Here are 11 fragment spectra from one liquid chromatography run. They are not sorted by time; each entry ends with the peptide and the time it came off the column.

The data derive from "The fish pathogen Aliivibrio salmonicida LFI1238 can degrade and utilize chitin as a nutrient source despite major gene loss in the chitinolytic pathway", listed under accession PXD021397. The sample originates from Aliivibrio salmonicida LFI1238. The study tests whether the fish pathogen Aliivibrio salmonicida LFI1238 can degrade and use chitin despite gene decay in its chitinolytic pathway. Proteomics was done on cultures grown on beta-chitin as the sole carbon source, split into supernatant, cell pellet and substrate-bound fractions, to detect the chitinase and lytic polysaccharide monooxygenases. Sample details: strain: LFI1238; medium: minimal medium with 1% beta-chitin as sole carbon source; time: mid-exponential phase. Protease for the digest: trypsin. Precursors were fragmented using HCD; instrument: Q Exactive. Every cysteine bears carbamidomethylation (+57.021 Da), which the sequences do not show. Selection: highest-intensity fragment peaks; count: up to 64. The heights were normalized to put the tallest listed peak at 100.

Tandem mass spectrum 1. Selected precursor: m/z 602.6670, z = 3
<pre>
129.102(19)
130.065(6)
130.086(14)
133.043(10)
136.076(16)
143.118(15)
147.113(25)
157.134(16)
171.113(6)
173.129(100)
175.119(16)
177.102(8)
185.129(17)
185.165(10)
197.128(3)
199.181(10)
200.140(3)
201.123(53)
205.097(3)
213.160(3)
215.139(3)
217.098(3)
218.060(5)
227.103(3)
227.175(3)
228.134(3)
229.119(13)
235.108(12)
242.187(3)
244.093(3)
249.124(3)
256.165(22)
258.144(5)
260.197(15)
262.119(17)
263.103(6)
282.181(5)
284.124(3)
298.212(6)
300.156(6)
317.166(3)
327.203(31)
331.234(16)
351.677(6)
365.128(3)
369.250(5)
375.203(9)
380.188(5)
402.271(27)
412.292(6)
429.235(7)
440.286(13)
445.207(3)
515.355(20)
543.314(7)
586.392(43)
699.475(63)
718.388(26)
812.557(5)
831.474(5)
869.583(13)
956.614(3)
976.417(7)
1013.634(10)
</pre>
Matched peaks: 147.113 = y1 | 260.197 = y2 | 331.234 = y3 | 402.271 = y4 | 515.355 = y5 | 586.392 = y6 | 699.475 = y7 | 812.557 = y8 | 869.583 = y9 | 956.614 = y10 | 1013.634 = y11 | 201.123 = b2 | 429.235 = b4 | 129.102 = y1-H2O | 130.086 = y1-NH3 | 242.187 = y2-H2O | 976.417 = b10-H2O | 173.129 = a2 | 143.118 = int(GI-CO) | 157.134 = int(LA-CO) | 171.113 = int(GI) | 177.102 = int(FG-CO) | 185.129 = int(LA) | 185.165 = int(VI-CO) | 199.181 = int(IL-CO) | 205.097 = int(FG) | 213.160 = int(VI) | 218.060 = int(GC) | 227.175 = int(IL) | 229.119 = int(ID) | 235.108 = int(DF-CO) | 256.165 = int(AIA) | 258.144 = int(SGI) | 263.103 = int(DF) | 298.212 = int(ILA) | 327.203 = int(AIAA) | 365.128 = int(FGC) | 369.250 = int(LAIA) | 133.043 = imm. C(cam)
Leading candidate: TVIDFGCGSGILAIAAIK
P(correct): 0.99
Eluted at 57.4 min

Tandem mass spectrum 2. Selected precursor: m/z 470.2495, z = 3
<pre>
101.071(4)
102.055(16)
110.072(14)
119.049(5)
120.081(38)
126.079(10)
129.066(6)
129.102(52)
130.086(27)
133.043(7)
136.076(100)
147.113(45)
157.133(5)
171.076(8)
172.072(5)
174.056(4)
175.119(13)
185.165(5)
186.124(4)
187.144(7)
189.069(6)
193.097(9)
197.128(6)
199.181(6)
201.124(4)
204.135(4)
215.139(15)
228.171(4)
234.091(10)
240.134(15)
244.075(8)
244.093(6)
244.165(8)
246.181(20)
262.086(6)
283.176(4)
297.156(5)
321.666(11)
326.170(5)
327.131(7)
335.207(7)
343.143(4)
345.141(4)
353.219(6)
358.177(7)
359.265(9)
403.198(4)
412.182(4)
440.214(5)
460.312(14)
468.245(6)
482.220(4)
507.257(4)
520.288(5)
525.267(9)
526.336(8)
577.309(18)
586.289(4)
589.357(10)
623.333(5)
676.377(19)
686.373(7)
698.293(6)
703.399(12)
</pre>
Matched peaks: 147.113 = y1 | 246.181 = y2 | 359.265 = y3 | 460.312 = y4 | 589.357 = y5 | 703.399 = y6 | 129.102 = y1-H2O | 130.086 = y1-NH3 | 228.171 = y2-H2O | 686.373 = y6-NH3 | 240.134 = b2-H2O | 353.219 = b3-H2O | 468.245 = b4-H2O | 525.267 = b5-H2O | 102.055 = a1 | 187.144 = int(TL-CO) | 197.128 = int(TL-H2O) | 215.139 = int(TL) | 244.093 = int(NE) | 327.131 = int(NET-H2O) | 345.141 = int(NET) | 136.076 = imm. Y
Leading candidate: EKLDGYNETLVK
P(correct): 0.99
Eluted at 19.2 min

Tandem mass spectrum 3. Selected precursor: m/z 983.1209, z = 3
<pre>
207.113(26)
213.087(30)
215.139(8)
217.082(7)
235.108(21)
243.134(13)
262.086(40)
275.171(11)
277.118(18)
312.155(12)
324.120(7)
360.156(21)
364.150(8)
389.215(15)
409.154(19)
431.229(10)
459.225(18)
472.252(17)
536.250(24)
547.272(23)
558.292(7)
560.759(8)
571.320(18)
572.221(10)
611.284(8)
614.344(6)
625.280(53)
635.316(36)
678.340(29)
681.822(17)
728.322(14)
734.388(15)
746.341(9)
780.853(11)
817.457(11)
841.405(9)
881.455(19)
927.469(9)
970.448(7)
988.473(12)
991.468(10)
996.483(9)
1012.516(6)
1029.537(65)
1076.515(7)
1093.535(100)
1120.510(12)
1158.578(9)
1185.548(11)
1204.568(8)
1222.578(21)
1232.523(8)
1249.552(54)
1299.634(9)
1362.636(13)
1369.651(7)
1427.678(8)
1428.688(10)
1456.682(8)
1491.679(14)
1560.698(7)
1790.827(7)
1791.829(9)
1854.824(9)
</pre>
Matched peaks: 275.171 = y3 | 389.215 = y4 | 536.250 = y5 | 635.316 = y6 | 734.388 = y7 | 881.455 = y8 | 996.483 = y9 | 1093.535 = y10 | 547.272 = y10++ | 1222.578 = y11 | 1369.651 = y12 | 1456.682 = y13 | 262.086 = b2 | 409.154 = b3 | 678.340 = b5 | 991.468 = b8 | 1120.510 = b9 | 560.759 = b9++ | 1249.552 = b10 | 625.280 = b10++ | 1362.636 = b11 | 681.822 = b11++ | 1491.679 = b12 | 746.341 = b12++ | 1854.824 = b15 | 472.252 = y5-CH4SO | 571.320 = y6-CH4SO | 817.457 = y8-CH4SO | 1029.537 = y10-CH4SO | 1076.515 = y10-NH3 | 1158.578 = y11-CH4SO | 1204.568 = y11-H2O | 614.344 = b5-CH4SO | 927.469 = b8-CH4SO | 1185.548 = b10-CH4SO | 1232.523 = b10-NH3 | 1427.678 = b12-CH4SO | 1560.698 = b13-H2O | 780.853 = b13-H2O++ | 1790.827 = b15-CH4SO | 207.113 = int(SF-CO) | 213.087 = int(PD) | 215.139 = int(EL-CO) | 217.082 = int(TD) | 235.108 = int(SF) | 243.134 = int(EL) | 277.118 = int(FE) | 360.156 = int(PDF) | 364.150 = int(ESF) | 459.225 = int(PDFV) | 558.292 = int(PDFVV) | 572.221 = int(PTDEE) | 1428.688 = b12-CH4SO isotope | 1791.829 = b15-CH4SO isotope
Leading candidate: NM(+15.99)FIRPTDEELESFEPDFVVM(+15.99)NGAK
P(correct): 0.99
Eluted at 46.0 min

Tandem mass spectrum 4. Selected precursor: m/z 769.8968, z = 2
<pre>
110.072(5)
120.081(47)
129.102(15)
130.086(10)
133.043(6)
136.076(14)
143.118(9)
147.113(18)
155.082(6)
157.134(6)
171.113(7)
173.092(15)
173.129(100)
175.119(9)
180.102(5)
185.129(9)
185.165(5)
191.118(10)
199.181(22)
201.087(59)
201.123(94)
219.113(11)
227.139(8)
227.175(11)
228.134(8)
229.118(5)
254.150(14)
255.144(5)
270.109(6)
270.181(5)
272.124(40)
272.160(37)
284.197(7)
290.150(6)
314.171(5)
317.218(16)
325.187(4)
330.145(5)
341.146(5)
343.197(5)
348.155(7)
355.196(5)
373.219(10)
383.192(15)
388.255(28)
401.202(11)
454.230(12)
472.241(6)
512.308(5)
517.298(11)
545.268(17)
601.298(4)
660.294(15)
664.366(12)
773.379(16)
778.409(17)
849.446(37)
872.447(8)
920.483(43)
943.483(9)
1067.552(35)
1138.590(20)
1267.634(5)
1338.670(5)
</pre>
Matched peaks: 147.113 = y1 | 317.218 = y3 | 388.255 = y4 | 517.298 = y5 | 664.366 = y6 | 778.409 = y7 | 849.446 = y8 | 920.483 = y9 | 1067.552 = y10 | 1138.590 = y11 | 1267.634 = y12 | 1338.670 = y13 | 201.123 = b2 | 272.160 = b3 | 401.202 = b4 | 472.241 = b5 | 129.102 = y1-H2O | 130.086 = y1-NH3 | 254.150 = b3-H2O | 383.192 = b4-H2O | 454.230 = b5-H2O | 601.298 = b6-H2O | 173.129 = a2 | 143.118 = int(GL-CO) | 157.134 = int(LA-CO) | 171.113 = int(GL) | 173.092 = int(AE-CO) | 185.129 = int(LA) | 191.118 = int(AF-CO) | 201.087 = int(AE) | 219.113 = int(AF) | 272.124 = int(AEA) | 290.150 = int(AFA) | 314.171 = int(LAE) | 330.145 = int(EAF-H2O) | 348.155 = int(EAF) | 120.081 = imm. F
Leading candidate: SLAEAFAANFEAGLK
P(correct): 0.99
Eluted at 50.6 min

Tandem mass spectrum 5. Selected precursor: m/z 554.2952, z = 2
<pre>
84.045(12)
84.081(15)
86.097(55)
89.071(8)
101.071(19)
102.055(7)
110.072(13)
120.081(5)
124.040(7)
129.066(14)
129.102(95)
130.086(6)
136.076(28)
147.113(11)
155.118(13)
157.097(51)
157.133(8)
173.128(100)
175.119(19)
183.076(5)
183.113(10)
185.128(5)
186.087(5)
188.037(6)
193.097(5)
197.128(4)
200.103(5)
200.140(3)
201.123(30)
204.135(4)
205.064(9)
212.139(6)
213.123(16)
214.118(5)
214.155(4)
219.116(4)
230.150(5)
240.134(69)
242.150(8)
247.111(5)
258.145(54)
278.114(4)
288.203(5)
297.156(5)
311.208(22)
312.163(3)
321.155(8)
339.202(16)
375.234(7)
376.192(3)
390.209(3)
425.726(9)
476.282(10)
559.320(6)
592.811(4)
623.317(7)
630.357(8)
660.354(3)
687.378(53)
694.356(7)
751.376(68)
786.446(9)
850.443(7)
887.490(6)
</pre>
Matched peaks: 175.119 = y1 | 288.203 = y2 | 375.234 = y3 | 476.282 = y4 | 623.317 = y5 | 312.163 = y5++ | 694.356 = y6 | 751.376 = y7 | 376.192 = y7++ | 850.443 = y8 | 425.726 = y8++ | 157.097 = b2 | 258.145 = b3 | 559.320 = y5-CH4SO | 630.357 = y6-CH4SO | 687.378 = y7-CH4SO | 786.446 = y8-CH4SO | 887.490 = y9-CH4SO | 240.134 = b3-H2O | 339.202 = b4-H2O | 129.102 = a2 | 230.150 = a3 | 101.071 = int(GA-CO) | 129.066 = int(GA) | 173.128 = int(VT-CO) | 183.113 = int(VT-H2O) | 201.123 = int(VT) | 86.097 = imm. L/I
Leading candidate: GVTVGAM(+15.99)TSLR
P(correct): 0.99
Eluted at 17.9 min

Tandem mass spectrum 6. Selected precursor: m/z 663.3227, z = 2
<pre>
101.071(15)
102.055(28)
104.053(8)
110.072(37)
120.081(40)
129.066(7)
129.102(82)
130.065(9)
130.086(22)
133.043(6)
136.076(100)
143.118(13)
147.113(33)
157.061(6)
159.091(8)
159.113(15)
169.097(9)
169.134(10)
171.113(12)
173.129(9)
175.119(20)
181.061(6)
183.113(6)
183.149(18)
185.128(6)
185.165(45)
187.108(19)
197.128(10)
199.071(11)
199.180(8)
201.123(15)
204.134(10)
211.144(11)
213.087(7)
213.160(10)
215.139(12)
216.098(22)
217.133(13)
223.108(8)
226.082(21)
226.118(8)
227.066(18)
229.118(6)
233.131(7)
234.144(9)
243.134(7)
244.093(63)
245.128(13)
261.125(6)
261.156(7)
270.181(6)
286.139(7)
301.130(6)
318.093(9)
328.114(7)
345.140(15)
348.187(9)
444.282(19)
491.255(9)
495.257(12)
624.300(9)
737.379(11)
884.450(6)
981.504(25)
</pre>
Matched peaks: 147.113 = y1 | 261.156 = y2 | 348.187 = y3 | 495.257 = y4 | 624.300 = y5 | 737.379 = y6 | 884.450 = y7 | 981.504 = y8 | 491.255 = y8++ | 244.093 = b2 | 345.140 = b3 | 129.102 = y1-H2O | 130.086 = y1-NH3 | 226.082 = b2-H2O | 227.066 = b2-NH3 | 328.114 = b3-NH3 | 216.098 = a2 | 102.055 = imm. E | 120.081 = imm. F
Leading candidate: NETPFLEFSNK
P(correct): 0.99
Eluted at 34.6 min

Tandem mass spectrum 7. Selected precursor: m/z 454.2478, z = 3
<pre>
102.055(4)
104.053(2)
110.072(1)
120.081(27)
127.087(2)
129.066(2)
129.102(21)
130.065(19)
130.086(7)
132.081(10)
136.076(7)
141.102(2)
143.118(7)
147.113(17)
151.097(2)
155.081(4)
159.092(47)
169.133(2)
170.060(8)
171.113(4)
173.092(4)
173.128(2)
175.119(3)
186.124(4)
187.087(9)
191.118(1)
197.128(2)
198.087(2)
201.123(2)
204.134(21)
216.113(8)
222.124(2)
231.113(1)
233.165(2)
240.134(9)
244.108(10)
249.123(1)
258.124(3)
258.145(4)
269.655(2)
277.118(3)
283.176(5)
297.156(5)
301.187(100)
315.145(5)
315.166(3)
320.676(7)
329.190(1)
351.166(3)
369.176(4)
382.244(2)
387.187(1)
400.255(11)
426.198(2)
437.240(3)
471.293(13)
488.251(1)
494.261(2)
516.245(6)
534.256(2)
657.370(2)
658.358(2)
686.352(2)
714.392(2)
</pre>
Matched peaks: 147.113 = y1 | 204.134 = y2 | 301.187 = y3 | 151.097 = y3++ | 400.255 = y4 | 471.293 = y5 | 657.370 = y6 | 329.190 = y6++ | 714.392 = y7 | 258.145 = b2 | 387.187 = b3 | 534.256 = b4 | 129.102 = y1-H2O | 130.086 = y1-NH3 | 186.124 = y2-H2O | 283.176 = y3-H2O | 382.244 = y4-H2O | 320.676 = y6-NH3++ | 240.134 = b2-H2O | 369.176 = b3-H2O | 516.245 = b4-H2O | 315.166 = b5-H2O++ | 686.352 = b6-H2O | 102.055 = a1 | 127.087 = int(PG-CO) | 143.118 = int(LG-CO) | 155.081 = int(PG) | 169.133 = int(VP-CO) | 171.113 = int(LG) | 197.128 = int(VP) | 216.113 = int(GW-CO) | 244.108 = int(GW) | 249.123 = int(EF-CO) | 258.124 = int(WA) | 277.118 = int(EF) | 315.145 = int(GWA) | 120.081 = imm. F | 159.092 = imm. W
Leading candidate: EKEFLGWAVPGK
P(correct): 0.99
Eluted at 33.1 min

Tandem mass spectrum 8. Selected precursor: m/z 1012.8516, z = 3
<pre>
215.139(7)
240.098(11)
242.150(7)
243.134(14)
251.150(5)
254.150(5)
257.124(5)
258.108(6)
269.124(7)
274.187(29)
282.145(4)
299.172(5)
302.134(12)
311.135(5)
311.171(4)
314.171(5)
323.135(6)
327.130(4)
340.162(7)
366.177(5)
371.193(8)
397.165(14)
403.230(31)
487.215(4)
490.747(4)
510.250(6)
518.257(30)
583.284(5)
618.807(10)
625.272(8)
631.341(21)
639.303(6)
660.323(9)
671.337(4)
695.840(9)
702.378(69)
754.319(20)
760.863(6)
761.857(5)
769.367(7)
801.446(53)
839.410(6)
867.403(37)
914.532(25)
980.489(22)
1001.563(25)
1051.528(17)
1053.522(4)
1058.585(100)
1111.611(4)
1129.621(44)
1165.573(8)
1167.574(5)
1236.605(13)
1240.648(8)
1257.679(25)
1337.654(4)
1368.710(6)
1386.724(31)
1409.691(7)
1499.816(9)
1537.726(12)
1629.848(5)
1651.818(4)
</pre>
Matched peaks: 274.187 = y2 | 403.230 = y3 | 518.257 = y4 | 631.341 = y5 | 702.378 = y6 | 801.446 = y7 | 914.532 = y8 | 1001.563 = y9 | 1058.585 = y10 | 1129.621 = y11 | 1257.679 = y12 | 1386.724 = y13 | 1499.816 = y14 | 397.165 = b3 | 510.250 = b4 | 625.272 = b5 | 754.319 = b6 | 867.403 = b7 | 980.489 = b8 | 490.747 = b8++ | 1051.528 = b9 | 1165.573 = b10 | 583.284 = b10++ | 1236.605 = b11 | 618.807 = b11++ | 1337.654 = b12 | 1537.726 = b14 | 769.367 = b14++ | 1111.611 = y11-H2O | 1240.648 = y12-NH3 | 1368.710 = y13-H2O | 660.323 = b12-H2O++ | 695.840 = b13-H2O++ | 760.863 = b14-NH3++ | 839.410 = a7 | 215.139 = int(EI-CO) | 240.098 = int(EQ-H2O) | 243.134 = int(EI) | 251.150 = int(HL) | 257.124 = int(ANA) | 258.108 = int(EQ) | 299.172 = int(IAN) | 302.134 = int(TAE) | 314.171 = int(AEI) | 366.177 = int(HLD) | 371.193 = int(IEQ)
Leading candidate: MQHLDEIIANATAEIEQAGSLVALDEVR
P(correct): 0.99
Eluted at 71.2 min

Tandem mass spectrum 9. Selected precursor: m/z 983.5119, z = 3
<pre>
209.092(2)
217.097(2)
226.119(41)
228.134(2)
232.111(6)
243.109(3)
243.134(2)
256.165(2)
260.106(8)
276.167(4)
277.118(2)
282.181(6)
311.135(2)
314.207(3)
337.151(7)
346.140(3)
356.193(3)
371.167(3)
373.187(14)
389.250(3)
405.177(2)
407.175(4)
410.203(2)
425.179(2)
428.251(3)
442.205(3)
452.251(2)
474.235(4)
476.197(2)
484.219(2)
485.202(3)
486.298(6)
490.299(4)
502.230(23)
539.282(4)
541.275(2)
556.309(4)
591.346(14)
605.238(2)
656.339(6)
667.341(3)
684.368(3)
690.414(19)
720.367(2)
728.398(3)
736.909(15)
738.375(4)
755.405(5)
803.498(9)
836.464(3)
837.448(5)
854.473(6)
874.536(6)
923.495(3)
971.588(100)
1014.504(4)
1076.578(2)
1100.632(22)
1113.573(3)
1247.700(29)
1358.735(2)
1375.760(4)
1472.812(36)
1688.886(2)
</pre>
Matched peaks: 276.167 = y2 | 389.250 = y3 | 490.299 = y4 | 591.346 = y5 | 690.414 = y6 | 803.498 = y7 | 874.536 = y8 | 971.588 = y9 | 486.298 = y9++ | 1100.632 = y10 | 1247.700 = y11 | 1375.760 = y12 | 1472.812 = y13 | 736.909 = y13++ | 1688.886 = y15 | 314.207 = b3 | 428.251 = b4 | 556.309 = b5 | 684.368 = b6 | 755.405 = b7 | 854.473 = b8 | 1014.504 = b9 | 1113.573 = b10 | 1358.735 = y12-NH3 | 728.398 = y13-NH3++ | 539.282 = b5-NH3 | 667.341 = b6-NH3 | 738.375 = b7-NH3 | 836.464 = b8-H2O | 837.448 = b8-NH3 | 226.119 = int(PQ) | 228.134 = int(LN) | 232.111 = int(VC-CO) | 243.109 = int(NQ) | 260.106 = int(VC) | 277.118 = int(FE) | 282.181 = int(PAI) | 356.193 = int(LNQ) | 371.167 = int(NQQ) | 373.187 = int(PQF) | 405.177 = int(QFE) | 407.175 = int(CVF) | 442.205 = int(NQQA) | 502.230 = int(EPQF)
Leading candidate: SLLNQQAVCVFSEPQFEPAIVTTITR
P(correct): 0.99
Eluted at 60.1 min

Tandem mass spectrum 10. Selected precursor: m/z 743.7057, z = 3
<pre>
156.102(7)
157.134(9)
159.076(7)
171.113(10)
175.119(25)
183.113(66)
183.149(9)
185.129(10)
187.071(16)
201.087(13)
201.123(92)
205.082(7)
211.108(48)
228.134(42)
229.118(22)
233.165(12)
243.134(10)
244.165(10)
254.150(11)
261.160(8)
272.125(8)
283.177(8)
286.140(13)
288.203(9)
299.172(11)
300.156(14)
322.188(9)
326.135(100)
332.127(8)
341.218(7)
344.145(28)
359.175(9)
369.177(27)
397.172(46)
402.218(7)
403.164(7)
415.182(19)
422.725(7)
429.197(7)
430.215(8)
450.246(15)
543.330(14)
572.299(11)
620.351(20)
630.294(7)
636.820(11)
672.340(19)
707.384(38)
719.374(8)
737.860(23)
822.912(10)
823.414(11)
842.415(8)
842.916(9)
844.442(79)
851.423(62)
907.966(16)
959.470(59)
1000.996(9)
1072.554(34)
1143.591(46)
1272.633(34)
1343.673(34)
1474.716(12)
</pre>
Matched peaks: 175.119 = y1 | 322.188 = y2 | 450.246 = y3 | 620.351 = y5 | 707.384 = y6 | 844.442 = y7 | 422.725 = y7++ | 959.470 = y8 | 1072.554 = y9 | 1143.591 = y10 | 572.299 = y10++ | 1272.633 = y11 | 636.820 = y11++ | 1343.673 = y12 | 672.340 = y12++ | 1474.716 = y13 | 737.860 = y13++ | 822.912 = y15++ | 851.423 = y16++ | 907.966 = y17++ | 1000.996 = y19++ | 229.118 = b2 | 344.145 = b3 | 415.182 = b4 | 842.415 = y16-H2O++ | 842.916 = y16-NH3++ | 211.108 = b2-H2O | 326.135 = b3-H2O | 397.172 = b4-H2O | 201.123 = a2 | 157.134 = int(AL-CO) | 159.076 = int(DA-CO) | 171.113 = int(LG) | 185.129 = int(AL) | 187.071 = int(DA) | 201.087 = int(AE) | 228.134 = int(LGG) | 272.125 = int(AEA) | 286.140 = int(VDA) | 299.172 = int(GIQ) | 300.156 = int(DAL) | 332.127 = int(MAE) | 341.218 = int(LGGL) | 359.175 = int(GGLM) | 403.164 = int(MAEA) | 429.197 = int(EAID) | 823.414 = y15++ isotope
Leading candidate: EVDALGGLMAEAIDHSGIQFR
P(correct): 0.99
Eluted at 57.5 min

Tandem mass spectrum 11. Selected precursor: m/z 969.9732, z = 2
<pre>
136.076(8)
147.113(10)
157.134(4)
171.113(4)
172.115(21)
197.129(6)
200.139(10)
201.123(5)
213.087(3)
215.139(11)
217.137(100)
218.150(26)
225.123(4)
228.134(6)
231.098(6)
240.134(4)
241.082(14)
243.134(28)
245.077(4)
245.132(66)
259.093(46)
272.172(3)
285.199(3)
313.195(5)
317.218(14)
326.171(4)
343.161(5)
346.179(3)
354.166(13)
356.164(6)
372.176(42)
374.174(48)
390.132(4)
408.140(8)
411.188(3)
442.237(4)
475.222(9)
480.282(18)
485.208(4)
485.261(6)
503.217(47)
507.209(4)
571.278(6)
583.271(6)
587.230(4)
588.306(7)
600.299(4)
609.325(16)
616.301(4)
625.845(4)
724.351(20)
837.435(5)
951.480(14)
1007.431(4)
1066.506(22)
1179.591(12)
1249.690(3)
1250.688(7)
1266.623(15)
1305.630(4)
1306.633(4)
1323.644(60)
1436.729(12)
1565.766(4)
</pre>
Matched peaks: 147.113 = y1 | 218.150 = y2 | 317.218 = y3 | 480.282 = y4 | 609.325 = y5 | 724.351 = y6 | 837.435 = y7 | 951.480 = y8 | 1066.506 = y9 | 1179.591 = y10 | 1266.623 = y11 | 1323.644 = y12 | 1436.729 = y13 | 1565.766 = y14 | 245.132 = b2 | 374.174 = b3 | 503.217 = b4 | 616.301 = b5 | 200.139 = y2-H2O | 201.123 = y2-NH3 | 1305.630 = y12-H2O | 356.164 = b3-H2O | 485.208 = b4-H2O | 217.137 = a2 | 346.179 = a3 | 475.222 = a4 | 588.306 = a5 | 171.113 = int(IG) | 215.139 = int(LE-CO) | 225.123 = int(LE-H2O) | 228.134 = int(NI) | 231.098 = int(EE-CO) | 241.082 = int(EE-H2O) | 243.134 = int(LE) | 245.077 = int(DE) | 259.093 = int(EE) | 343.161 = int(LDN) | 354.166 = int(LEE-H2O) | 372.176 = int(LEE) | 390.132 = int(DEY-H2O) | 408.140 = int(DEY) | 485.261 = int(LEEI) | 507.209 = int(DEYV) | 136.076 = imm. Y | 1306.633 = y12-H2O isotope
Leading candidate: MLEEIGSLDNIDEYVAK
P(correct): 0.99
Eluted at 49.5 min